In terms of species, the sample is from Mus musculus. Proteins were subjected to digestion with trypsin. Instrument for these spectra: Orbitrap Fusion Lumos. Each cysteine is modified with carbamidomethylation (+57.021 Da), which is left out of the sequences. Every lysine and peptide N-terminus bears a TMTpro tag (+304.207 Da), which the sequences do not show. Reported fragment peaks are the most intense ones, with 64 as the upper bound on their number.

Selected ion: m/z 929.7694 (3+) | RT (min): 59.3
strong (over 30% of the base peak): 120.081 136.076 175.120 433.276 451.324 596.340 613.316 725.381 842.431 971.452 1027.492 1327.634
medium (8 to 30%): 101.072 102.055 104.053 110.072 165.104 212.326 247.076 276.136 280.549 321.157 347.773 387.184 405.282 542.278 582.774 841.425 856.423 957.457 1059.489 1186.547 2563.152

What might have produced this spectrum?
{"QYEMDSQFQGELADDLAGFYR": "99%"}

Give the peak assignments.
101.072 (imm Q); 102.055 (imm E); 104.053 (imm M); 120.081 (imm F); 136.076 (imm Y); 175.120 (y(1)); 247.076 (internal MD); 276.136 (internal QF); 321.157 (y(2)-NH3); 405.282 (a(1)); 433.276 (b(1)); 542.278 (y(4)); 596.340 (b(2)); 613.316 (y(5)); 725.381 (b(3)); 841.425 (y(7)); 856.423 (b(4)); 971.452 (b(5)); 1027.492 (y(9)); 1186.547 (b(7))

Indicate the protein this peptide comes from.
Aminopeptidase N (Anpep, P97449), residues 175 to 195.

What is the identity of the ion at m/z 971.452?
The peak at m/z 971.452 is the ion b(5), which here means the first 5 residues (QYEMD), charge 1+.